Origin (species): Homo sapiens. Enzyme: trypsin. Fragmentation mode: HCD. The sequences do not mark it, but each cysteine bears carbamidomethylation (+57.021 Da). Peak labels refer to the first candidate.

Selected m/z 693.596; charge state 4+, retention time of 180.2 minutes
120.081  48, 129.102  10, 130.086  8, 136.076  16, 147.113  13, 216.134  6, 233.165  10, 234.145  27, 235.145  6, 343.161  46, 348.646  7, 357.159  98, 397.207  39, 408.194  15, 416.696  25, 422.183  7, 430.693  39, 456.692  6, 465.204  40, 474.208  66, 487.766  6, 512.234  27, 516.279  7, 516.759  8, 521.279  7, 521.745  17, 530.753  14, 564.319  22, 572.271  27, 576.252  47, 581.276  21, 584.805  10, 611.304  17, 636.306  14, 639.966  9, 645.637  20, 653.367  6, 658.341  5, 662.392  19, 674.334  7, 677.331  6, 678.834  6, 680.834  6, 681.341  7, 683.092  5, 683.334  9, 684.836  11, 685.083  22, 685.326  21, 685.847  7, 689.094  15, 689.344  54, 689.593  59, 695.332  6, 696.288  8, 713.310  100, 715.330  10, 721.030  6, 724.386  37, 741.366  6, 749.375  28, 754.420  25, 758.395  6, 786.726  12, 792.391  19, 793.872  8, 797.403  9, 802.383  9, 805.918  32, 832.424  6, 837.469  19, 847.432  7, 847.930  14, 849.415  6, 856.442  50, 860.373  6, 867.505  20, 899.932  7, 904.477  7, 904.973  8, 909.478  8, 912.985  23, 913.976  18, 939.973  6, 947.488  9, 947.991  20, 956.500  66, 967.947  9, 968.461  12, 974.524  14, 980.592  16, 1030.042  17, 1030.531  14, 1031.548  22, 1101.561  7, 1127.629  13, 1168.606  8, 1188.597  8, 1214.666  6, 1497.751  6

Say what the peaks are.
120.081 is imm F, 129.102 is y1-H2O, 130.086 is y1-NH3, 136.076 is imm Y, 147.113 is y1, 216.134 is y2-H2O, 234.145 is y2, 348.646 is b5-NH3++, 357.159 is b5++, 397.207 is y3, 422.183 is b6-NH3++, 430.693 is b6++, 465.204 is b7-H2O++, 474.208 is b7++, 487.766 is y8++, 512.234 is y4, 516.279 is y9++, 521.745 is b8-H2O++, 530.753 is b8++, 572.271 is b9-H2O++, 576.252 is b4, 581.276 is b9++, 584.805 is y10++, 611.304 is y5, 645.637 is b16+++, 683.334 is b17+++, 689.094 is precursor-H2O++++, 689.344 is precursor-NH3++++, 689.593 is precursor-NH3++++ iso1, 696.288 is b5-NH3, 713.310 is b5, 721.030 is b18+++, 724.386 is y6, 749.375 is y13++, 792.391 is b20+++, 793.872 is b13-NH3++, 797.403 is y14-NH3++, 802.383 is b13++, 805.918 is y14++, 837.469 is y7, 847.432 is y15-H2O++, 847.930 is y15-NH3++, 856.442 is y15++, 860.373 is b6, 904.477 is y16-NH3++, 904.973 is y16-NH3++ iso1, 912.985 is y16++, 947.488 is y17-H2O++, 947.991 is y17-NH3++, 956.500 is y17++, 967.947 is b16++, 974.524 is y8, 1030.042 is y18++, 1031.548 is y9, 1168.606 is y10, 1497.751 is y13

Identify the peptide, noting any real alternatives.
- (carb)-DRFNHFSLTLNTNHGHILVDYSK, very strong

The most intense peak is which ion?
That's b5 at m/z 713.310, in other words the first 5 residues (DRFNH), charge 1+.